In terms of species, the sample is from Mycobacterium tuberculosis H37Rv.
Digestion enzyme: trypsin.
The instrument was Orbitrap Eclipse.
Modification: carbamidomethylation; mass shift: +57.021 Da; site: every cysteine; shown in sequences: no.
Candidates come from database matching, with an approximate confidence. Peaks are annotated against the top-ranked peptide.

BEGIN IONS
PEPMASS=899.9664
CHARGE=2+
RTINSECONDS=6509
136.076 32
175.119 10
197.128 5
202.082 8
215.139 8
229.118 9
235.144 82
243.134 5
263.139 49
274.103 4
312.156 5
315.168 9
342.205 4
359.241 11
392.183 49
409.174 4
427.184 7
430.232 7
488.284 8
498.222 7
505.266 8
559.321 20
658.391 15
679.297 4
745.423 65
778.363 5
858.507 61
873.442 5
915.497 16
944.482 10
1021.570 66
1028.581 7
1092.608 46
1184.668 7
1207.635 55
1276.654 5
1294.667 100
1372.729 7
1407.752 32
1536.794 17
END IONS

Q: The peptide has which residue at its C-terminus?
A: Arginine, i.e. R.

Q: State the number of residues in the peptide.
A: Residues: 16.

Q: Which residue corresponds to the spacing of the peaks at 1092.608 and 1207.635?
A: The residue mass of aspartate (D) is 115.027, which matches the gap of 115.027.

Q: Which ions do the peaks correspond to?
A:
1294.67  y12
235.14  a2
1021.57  y9
745.42  y7
858.51  y8
1207.64  y11
263.14  b2
392.18  b3
1092.61  y10
1407.75  y13
136.08  immonium Y
559.32  y5
1536.79  y14
658.39  y6
359.24  y3
175.12  y1
229.12  int(VE)
215.14  int(EL-CO)
505.27  b4
488.28  y4
1276.65  y12-H2O
778.36  b7
243.13  int(EL)
342.21  int(VEL)
274.10  int(SDA)

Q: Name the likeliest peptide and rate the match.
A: {"YVELSDAYLSVAEALR": "very strong, 99%"}
Further peaks fit a co-eluting peptide: SNLIGMGVIPLQFPEGK [z=2] - b2 202.08, b3 315.17, y4 430.23, y8 915.50, y9 1028.58, y11 1184.67, y13 1372.73